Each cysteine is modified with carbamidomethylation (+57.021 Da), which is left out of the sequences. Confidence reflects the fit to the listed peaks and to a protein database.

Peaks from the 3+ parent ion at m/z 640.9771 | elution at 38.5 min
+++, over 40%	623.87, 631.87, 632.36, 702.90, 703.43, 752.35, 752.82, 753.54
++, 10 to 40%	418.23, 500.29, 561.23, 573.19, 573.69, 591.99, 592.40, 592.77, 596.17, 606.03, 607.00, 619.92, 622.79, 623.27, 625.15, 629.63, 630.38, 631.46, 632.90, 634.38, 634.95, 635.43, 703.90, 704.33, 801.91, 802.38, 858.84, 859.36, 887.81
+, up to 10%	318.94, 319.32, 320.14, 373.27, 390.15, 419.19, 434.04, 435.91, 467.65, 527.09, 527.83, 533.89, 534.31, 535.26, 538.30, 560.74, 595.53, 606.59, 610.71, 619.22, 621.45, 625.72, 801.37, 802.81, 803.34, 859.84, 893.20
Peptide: FGNVVHFGERDCSIQR
Posterior probability: 0.99
Close rivals: none close
Modified residues: only the fixed ones
Molecular formula: C82H125N27O25S
Mass error: +1.8 ppm
Cleavages seen: 7 of 15
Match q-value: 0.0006
Precursor neutral mass: 1919.909 Da
Fragment matches: 418.23 -> b4; 500.29 -> b5-NH3; 561.23 -> y9 2+; 573.19 -> y14 3+; 634.38 -> y10 2+; 702.90 -> y11 2+; 752.82 -> y12 2+; 801.37 -> b7; 802.38 -> y13 2+; 858.84 -> y14 2+; 887.81 -> y15 2+

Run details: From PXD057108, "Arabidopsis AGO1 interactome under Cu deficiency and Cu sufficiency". Sample: Arabidopsis thaliana. Recorded for this sample: strain: Col-0; material: seedlings; time: 12 days growth; extract: Strep-Tactin affinity purification of TST-AGO1 complexes. Enzyme used for proteolysis: trypsin. Recorded with CID fragmentation (instrument: Orbitrap Fusion). The fragment scans are low resolution (about ±0.5 m/z).